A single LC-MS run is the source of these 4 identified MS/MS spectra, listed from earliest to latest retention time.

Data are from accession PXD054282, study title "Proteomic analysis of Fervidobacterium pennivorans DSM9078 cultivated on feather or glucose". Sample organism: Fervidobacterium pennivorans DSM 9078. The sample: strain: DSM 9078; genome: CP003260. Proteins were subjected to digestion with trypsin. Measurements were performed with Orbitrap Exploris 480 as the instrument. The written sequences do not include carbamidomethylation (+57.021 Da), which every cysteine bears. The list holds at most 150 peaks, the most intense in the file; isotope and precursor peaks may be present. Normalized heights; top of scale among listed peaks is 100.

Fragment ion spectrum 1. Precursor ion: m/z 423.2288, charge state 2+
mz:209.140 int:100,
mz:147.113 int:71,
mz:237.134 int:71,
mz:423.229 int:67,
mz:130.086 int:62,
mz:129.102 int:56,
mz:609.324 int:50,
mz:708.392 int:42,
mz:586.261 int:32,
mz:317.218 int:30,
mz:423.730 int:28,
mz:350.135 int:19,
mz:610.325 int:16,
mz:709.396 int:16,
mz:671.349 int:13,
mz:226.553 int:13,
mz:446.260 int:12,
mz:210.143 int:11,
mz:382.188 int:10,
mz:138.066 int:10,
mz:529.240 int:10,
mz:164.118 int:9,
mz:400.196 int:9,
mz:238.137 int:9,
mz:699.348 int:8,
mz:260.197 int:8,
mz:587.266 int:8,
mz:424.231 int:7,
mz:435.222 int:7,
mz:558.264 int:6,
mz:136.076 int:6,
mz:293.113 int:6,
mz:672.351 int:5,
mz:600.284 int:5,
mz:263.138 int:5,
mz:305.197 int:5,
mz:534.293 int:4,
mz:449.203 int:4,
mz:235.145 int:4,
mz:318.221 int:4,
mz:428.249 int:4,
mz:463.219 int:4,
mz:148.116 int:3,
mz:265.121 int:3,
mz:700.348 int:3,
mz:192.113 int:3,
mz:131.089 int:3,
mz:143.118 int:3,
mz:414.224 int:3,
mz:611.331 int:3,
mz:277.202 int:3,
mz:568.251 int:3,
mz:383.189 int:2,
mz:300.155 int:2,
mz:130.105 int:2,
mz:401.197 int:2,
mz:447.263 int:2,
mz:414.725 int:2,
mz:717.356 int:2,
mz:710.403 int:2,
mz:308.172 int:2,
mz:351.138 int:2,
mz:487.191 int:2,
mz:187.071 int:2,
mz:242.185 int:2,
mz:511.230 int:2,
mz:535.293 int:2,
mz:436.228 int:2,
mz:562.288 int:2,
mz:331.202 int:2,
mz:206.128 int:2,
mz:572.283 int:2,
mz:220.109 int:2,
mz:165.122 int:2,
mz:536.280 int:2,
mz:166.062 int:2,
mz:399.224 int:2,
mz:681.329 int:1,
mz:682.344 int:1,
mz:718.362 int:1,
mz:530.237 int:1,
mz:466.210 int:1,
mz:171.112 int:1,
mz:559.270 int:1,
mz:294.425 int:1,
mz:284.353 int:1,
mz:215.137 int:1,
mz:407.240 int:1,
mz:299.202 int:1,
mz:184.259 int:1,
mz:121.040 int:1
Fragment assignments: 147.113 -> y1 | 260.197 -> y2 | 317.218 -> y3 | 446.260 -> y4 | 609.324 -> y5 | 708.392 -> y6 | 237.134 -> b2 | 400.196 -> b3 | 529.240 -> b4 | 265.121 -> b4^2+ | 586.261 -> b5 | 699.348 -> b6 | 129.102 -> y1-H2O | 130.086 -> y1-NH3 | 242.185 -> y2-H2O | 428.249 -> y4-H2O | 382.188 -> b3-H2O | 511.230 -> b4-H2O | 568.251 -> b5-H2O | 681.329 -> b6-H2O | 209.140 -> a2 | 558.264 -> a5 | 671.349 -> a6 | 414.224 -> precursor-H2O^2+ | 423.229 -> precursor^2+ | 143.118 -> int(GL-CO) | 171.112 -> int(GL) | 187.071 -> int(EG) | 235.145 -> int(VY-CO) | 263.138 -> int(VY) | 293.113 -> int(YE) | 300.155 -> int(EGL) | 350.135 -> int(YEG) | 449.203 -> int(VYEG) | 463.219 -> int(YEGL) | 136.076 -> immonium Y | 130.105 -> y1-H2O isotope | 131.089 -> y1-NH3 isotope | 148.116 -> y1 isotope | 210.143 -> a2 isotope | 238.137 -> b2 isotope | 318.221 -> y3 isotope | 351.138 -> int(YEG) isotope | 383.189 -> b3-H2O isotope | 401.197 -> b3 isotope | 414.725 -> precursor-H2O^2+ isotope | 423.730 -> precursor^2+ isotope | 424.231 -> precursor^2+ 2nd isotope | 447.263 -> y4 isotope | 559.270 -> a5 isotope | 587.266 -> b5 isotope | 610.325 -> y5 isotope | 611.331 -> y5 2nd isotope | 672.351 -> a6 isotope | 700.348 -> b6 isotope | 709.396 -> y6 isotope | 710.403 -> y6 2nd isotope
Call: HVYEGLK (prob. 99%)
Calculated monoisotopic mass: 844.4443 Da | Mass error: -1.5 ppm | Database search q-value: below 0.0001 | Protein match: ABC-type dipeptide transport system, periplasmic component (Ferpe_0409, H9UAK6) | Order not shown by the fragments: none

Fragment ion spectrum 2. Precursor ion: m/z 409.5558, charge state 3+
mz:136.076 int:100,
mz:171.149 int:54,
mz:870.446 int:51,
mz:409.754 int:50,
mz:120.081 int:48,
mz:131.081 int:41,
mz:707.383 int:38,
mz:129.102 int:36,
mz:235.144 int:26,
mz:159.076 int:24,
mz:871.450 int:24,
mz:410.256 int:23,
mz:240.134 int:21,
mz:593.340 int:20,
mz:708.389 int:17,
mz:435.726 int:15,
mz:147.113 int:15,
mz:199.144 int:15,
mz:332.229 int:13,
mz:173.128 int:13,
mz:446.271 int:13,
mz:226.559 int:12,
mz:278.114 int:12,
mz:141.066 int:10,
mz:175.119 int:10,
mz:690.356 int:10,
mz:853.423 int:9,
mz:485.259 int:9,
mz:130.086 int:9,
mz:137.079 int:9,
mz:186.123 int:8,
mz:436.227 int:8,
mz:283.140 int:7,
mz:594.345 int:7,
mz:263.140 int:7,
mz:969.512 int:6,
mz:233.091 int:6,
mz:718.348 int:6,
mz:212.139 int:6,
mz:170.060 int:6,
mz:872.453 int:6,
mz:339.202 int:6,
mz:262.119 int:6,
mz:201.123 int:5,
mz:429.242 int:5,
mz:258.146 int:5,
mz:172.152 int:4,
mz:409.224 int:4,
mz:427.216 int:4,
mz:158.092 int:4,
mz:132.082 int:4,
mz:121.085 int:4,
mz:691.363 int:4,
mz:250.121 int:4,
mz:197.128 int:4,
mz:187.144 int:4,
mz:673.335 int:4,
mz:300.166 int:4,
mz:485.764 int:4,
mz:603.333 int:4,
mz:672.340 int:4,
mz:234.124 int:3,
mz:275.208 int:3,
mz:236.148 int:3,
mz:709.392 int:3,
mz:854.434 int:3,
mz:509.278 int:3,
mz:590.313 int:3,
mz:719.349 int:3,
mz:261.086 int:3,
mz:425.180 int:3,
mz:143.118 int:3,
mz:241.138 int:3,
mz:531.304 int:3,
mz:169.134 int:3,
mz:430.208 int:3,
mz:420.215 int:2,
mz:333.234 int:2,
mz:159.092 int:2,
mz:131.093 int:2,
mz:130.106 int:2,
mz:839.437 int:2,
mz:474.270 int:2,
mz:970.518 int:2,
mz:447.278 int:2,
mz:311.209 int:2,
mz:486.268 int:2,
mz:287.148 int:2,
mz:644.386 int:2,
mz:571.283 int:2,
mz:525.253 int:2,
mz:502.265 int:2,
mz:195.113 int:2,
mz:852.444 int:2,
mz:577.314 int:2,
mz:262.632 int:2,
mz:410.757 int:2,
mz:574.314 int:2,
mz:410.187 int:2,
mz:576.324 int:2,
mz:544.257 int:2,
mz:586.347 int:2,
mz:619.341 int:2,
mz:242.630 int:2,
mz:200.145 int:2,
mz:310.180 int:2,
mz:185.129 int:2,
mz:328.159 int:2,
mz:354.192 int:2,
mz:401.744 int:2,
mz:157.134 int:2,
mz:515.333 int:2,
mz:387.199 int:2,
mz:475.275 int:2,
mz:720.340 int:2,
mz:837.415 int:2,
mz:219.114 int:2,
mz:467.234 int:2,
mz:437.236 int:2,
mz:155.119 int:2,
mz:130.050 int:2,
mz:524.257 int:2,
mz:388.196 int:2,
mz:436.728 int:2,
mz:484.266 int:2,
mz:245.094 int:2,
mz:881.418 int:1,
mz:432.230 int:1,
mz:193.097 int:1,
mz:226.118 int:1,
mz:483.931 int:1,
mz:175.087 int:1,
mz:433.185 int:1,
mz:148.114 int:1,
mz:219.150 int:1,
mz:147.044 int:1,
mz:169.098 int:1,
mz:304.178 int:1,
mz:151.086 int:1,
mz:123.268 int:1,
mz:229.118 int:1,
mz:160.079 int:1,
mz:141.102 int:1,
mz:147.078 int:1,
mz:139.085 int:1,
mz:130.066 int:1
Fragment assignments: 147.113 -> y1 | 275.208 -> y2 | 332.229 -> y3 | 446.271 -> y4 | 593.340 -> y5 | 707.383 -> y6 | 354.192 -> y6^2+ | 870.446 -> y7 | 435.726 -> y7^2+ | 969.512 -> y8 | 485.259 -> y8^2+ | 159.076 -> b2 | 258.146 -> b3 | 129.102 -> y1-H2O | 130.086 -> y1-NH3 | 429.242 -> y4-NH3 | 690.356 -> y6-NH3 | 853.423 -> y7-NH3 | 427.216 -> y7-NH3^2+ | 141.066 -> b2-H2O | 240.134 -> b3-H2O | 339.202 -> b4-H2O | 502.265 -> b5-H2O | 131.081 -> a2 | 171.149 -> int(VV-CO) | 173.128 -> int(TV-CO) | 186.123 -> int(GK) | 199.144 -> int(VV) | 201.123 -> int(TV) | 234.124 -> int(NF-CO) | 235.144 -> int(VY-CO) | 262.119 -> int(NF) | 263.140 -> int(VY) | 278.114 -> int(YN) | 300.166 -> int(NGK) | 425.180 -> int(YNF) | 433.185 -> int(NFNG) | 120.081 -> immonium F | 136.076 -> immonium Y | 121.085 -> immonium F isotope | 137.079 -> immonium Y isotope | 148.114 -> y1 isotope | 160.079 -> b2 isotope | 172.152 -> int(VV-CO) isotope | 236.148 -> int(VY-CO) isotope | 241.138 -> b3-H2O isotope | 333.234 -> y3 isotope | 436.227 -> y7^2+ isotope | 436.728 -> y7^2+ 2nd isotope | 447.278 -> y4 isotope | 485.764 -> y8^2+ isotope | 486.268 -> y8^2+ 2nd isotope | 594.345 -> y5 isotope | 691.363 -> y6-NH3 isotope | 708.389 -> y6 isotope | 709.392 -> y6 2nd isotope | 871.450 -> y7 isotope | 872.453 -> y7 2nd isotope | 970.518 -> y8 isotope
Call: GTVVYNFNGKK (prob. 99%)
Calculated monoisotopic mass: 1225.6455 Da | Mass error: +0.0 ppm | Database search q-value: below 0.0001 | Protein match: Methyl-accepting chemotaxis protein (Ferpe_0367, H9UAG4) | Order not shown by the fragments: G1-T2

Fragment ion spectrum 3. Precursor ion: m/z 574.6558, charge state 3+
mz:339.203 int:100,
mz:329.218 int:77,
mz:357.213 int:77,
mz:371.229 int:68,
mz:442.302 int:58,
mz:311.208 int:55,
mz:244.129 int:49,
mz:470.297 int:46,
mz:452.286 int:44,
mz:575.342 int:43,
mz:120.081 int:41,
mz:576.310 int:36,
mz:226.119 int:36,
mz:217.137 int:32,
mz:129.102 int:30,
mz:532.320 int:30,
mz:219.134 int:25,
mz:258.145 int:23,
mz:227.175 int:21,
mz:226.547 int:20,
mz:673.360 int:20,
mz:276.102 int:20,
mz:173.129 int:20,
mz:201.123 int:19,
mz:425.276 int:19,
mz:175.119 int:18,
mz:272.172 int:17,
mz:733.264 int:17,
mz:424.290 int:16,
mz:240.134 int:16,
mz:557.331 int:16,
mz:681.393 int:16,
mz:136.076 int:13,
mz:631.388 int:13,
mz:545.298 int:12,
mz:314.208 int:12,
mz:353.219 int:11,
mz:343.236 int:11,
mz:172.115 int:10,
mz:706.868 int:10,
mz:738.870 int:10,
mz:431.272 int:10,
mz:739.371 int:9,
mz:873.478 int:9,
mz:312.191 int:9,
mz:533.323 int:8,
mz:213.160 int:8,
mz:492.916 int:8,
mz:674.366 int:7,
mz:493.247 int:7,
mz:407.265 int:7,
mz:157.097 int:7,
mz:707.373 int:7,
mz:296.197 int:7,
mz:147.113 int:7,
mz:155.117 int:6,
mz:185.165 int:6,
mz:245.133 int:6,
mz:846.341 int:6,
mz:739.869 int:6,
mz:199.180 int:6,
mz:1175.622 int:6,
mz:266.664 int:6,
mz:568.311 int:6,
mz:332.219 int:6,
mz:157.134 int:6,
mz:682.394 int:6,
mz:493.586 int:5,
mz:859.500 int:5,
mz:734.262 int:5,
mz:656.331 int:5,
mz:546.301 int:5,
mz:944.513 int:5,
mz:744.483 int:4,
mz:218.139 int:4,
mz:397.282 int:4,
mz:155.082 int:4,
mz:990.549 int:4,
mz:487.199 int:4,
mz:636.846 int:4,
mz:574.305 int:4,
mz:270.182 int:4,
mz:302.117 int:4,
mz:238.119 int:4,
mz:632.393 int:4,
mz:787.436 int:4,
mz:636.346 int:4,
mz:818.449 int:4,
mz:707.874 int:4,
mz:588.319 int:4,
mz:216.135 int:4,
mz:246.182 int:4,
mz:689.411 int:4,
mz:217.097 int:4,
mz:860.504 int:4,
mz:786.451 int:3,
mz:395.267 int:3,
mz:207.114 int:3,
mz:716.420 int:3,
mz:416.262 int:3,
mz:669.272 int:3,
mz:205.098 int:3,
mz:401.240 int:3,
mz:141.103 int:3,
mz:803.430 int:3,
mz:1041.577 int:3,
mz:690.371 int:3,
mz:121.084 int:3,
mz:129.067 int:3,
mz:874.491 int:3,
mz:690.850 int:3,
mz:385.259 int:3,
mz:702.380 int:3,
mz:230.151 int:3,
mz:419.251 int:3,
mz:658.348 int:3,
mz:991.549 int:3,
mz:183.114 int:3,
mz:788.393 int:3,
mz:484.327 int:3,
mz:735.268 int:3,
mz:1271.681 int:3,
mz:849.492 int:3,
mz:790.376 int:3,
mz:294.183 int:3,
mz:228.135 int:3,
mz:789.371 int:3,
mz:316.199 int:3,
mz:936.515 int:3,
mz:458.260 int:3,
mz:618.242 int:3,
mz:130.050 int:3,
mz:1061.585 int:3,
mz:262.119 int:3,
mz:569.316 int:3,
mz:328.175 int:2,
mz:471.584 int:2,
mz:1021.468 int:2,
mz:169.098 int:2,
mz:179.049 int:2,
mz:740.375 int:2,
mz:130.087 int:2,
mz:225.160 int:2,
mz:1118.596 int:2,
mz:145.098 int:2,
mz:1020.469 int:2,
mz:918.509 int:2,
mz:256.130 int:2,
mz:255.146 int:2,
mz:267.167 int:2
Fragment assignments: 175.119 -> y1 | 416.262 -> y3 | 545.298 -> y4 | 673.360 -> y5 | 786.451 -> y6 | 873.478 -> y7 | 944.513 -> y8 | 1041.577 -> y9 | 568.311 -> b5 | 681.393 -> b6 | 849.492 -> b8 | 936.515 -> b9 | 656.331 -> y5-NH3 | 328.175 -> y5-H2O^2+ | 225.160 -> b2-NH3 | 339.203 -> b3-NH3 | 918.509 -> b9-H2O | 546.301 -> y4 isotope | 569.316 -> b5 isotope | 674.366 -> y5 isotope | 682.394 -> b6 isotope
Call: KINPDIPASLQEQIR (prob. 90%)
Calculated monoisotopic mass: 1720.9472 Da | Mass error: -0.9 ppm | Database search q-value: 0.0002 | Protein match: Uncharacterized protein (Ferpe_1335, H9UD19) | Order not shown by the fragments: K1-D5, Q13-I14
Likely co-fragmented peptide: MIPGM(ox)GGAMDLVTGAKR, 3+, precursor 574.29. Ions: 245.133 -> b2 | 431.272 -> y4 | 532.320 -> y5 | 631.388 -> y6 | 859.500 -> y8 | 1118.596 -> y11 | 1175.622 -> y12

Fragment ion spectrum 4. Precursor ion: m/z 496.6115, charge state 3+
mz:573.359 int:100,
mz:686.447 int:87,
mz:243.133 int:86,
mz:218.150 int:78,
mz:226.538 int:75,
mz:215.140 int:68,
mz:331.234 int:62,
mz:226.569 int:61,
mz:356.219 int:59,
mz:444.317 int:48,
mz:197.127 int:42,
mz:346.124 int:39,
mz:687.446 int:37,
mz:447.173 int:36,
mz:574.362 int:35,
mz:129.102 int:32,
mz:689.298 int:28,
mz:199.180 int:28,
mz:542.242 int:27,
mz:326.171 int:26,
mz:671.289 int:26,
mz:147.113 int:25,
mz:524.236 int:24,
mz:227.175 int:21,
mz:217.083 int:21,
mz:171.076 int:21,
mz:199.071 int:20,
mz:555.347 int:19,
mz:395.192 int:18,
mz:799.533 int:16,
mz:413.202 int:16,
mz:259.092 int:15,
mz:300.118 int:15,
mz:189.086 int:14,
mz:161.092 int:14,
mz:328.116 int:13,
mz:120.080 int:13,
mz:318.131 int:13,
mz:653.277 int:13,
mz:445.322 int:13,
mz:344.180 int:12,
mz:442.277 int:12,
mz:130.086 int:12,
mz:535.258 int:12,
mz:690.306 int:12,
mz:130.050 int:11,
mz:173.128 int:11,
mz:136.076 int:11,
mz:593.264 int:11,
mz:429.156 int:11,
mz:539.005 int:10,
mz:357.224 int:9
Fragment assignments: 147.113 -> y1 | 218.150 -> y2 | 331.234 -> y3 | 444.317 -> y4 | 573.359 -> y5 | 686.447 -> y6 | 799.533 -> y7 | 243.133 -> b2 | 344.180 -> b3 | 689.298 -> b6 | 129.102 -> y1-H2O | 130.086 -> y1-NH3 | 555.347 -> y5-H2O | 326.171 -> b3-H2O | 413.202 -> b4-H2O | 542.242 -> b5-H2O | 671.289 -> b6-H2O | 215.140 -> a2 | 161.092 -> int(TS-CO) | 171.076 -> int(TS-H2O) | 189.086 -> int(TS) | 199.071 -> int(SE-H2O) | 199.180 -> int(II-CO) | 217.083 -> int(SE) | 227.175 -> int(II) | 259.092 -> int(EE) | 300.118 -> int(TSE-H2O) | 318.131 -> int(TSE) | 328.116 -> int(SEE-H2O) | 346.124 -> int(SEE) | 356.219 -> int(EII) | 447.173 -> int(TSEE) | 357.224 -> int(EII) isotope | 445.322 -> y4 isotope | 574.362 -> y5 isotope | 687.446 -> y6 isotope | 690.306 -> b6 isotope
Call: ELTSEEIIEIIAK (prob. 99%)
Calculated monoisotopic mass: 1486.8130 Da | Mass error: -0.2 ppm | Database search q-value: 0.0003 | Protein match: 2,3,4,5-tetrahydropyridine-2,6-dicarboxylate N-acetyltransferase (dapH, H9UAB1) | Order not shown by the fragments: E1-L2, S4-E6